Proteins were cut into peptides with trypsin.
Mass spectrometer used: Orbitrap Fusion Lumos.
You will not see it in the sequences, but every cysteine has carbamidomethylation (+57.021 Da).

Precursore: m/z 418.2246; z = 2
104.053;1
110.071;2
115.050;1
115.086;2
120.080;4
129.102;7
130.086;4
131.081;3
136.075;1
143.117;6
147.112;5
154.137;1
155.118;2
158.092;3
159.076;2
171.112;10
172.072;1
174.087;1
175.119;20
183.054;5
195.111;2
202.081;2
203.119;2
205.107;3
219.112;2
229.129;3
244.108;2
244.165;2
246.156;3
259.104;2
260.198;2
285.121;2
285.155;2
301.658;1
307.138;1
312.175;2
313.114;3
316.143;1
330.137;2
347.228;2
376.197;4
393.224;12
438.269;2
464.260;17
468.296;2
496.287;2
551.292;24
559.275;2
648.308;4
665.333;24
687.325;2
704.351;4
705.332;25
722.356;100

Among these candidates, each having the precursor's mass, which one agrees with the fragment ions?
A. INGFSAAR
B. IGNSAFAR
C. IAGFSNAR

Answer: B (IGNSAFAR).

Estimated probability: 0.99
Annotation:
722.356 y7
705.332 y7-NH3
551.292 y5
665.333 y6
175.119 y1
464.260 y4
393.224 y3
171.112 b2
143.117 a2
704.351 y7-H2O
120.080 imm(F)
376.197 y3-NH3
648.308 y6-NH3
229.129 y2-NH3
131.081 internal SA-CO
246.156 y2
158.092 y1-NH3
219.112 internal AF
202.081 internal NS
259.104 internal GNS
285.155 b3
159.076 internal SA
172.072 internal GN
174.087 internal NS-CO